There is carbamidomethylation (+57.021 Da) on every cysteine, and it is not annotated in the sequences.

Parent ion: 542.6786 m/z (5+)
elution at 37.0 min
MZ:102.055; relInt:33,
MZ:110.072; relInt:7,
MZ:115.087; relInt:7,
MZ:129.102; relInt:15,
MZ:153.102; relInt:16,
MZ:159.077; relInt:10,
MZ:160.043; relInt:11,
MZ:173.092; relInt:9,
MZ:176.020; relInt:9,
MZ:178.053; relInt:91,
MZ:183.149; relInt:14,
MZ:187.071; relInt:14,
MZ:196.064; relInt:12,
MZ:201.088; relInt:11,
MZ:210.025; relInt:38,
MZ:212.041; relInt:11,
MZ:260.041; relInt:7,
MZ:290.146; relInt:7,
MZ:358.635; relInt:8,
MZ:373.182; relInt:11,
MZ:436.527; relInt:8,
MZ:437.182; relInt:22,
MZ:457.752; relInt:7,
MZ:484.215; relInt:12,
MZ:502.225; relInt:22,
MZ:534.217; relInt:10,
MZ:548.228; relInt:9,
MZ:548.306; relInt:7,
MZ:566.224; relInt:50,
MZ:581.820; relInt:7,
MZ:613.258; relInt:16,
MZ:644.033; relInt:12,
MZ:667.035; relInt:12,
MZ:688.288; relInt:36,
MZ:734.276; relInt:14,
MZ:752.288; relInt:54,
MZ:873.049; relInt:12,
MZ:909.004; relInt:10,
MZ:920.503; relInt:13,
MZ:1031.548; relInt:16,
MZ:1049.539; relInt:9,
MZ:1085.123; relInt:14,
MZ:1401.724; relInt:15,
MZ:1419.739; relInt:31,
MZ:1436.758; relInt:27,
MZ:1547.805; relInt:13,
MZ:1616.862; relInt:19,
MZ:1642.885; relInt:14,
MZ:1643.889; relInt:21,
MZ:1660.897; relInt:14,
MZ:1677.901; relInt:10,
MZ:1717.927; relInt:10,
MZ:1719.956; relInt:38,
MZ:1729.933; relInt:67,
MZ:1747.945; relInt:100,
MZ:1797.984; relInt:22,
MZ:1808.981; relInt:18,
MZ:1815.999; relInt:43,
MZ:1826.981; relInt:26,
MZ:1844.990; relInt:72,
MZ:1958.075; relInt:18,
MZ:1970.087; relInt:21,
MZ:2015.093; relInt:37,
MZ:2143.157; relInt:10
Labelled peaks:
290.15  y2+
437.18  y3+
566.22  y4+
752.29  y6+
187.07  b2+
920.50  b8+
1049.54  b9+
581.82  b10++
1419.74  b12+
1547.81  b13+
1660.90  b14+
1747.95  b15+
1844.99  b16+
1958.08  b17+
2015.09  b18+
373.18  y3-CH4SO+
502.23  y4-CH4SO+
688.29  y6-CH4SO+
734.28  y6-H2O+
1031.55  b9-H2O+
1401.72  b12-H2O+
1642.89  b14-H2O+
1643.89  b14-NH3+
1729.93  b15-H2O+
1826.98  b16-H2O+
102.06  a1+
159.08  a2+
1719.96  a15+
110.07  H immonium
Putative peptide: EGARQKLHELQEKLSPLGEEM[+15.9949]RD 0.99
Modifications: oxidation on M21 | Theoretical neutral mass: 2708.3552 Da | Error: +0.5 ppm | Explained intensity: 58% | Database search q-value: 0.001 | From protein: Apolipoprotein A-I (APOA1, P02647) | Location: 152-174 | Neutral mass: 2708.357 Da | Order not fixed by the main ion series: E1-G2, A3-H8, Q11-E12, R22-D23

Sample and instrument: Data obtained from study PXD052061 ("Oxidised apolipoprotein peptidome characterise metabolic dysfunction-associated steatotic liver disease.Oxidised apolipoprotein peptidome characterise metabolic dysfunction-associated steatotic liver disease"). organism=Homo sapiens. Recorded for this sample: material: serum. Peptides analyzed as is, no protease digest. Spectra from Q Exactive.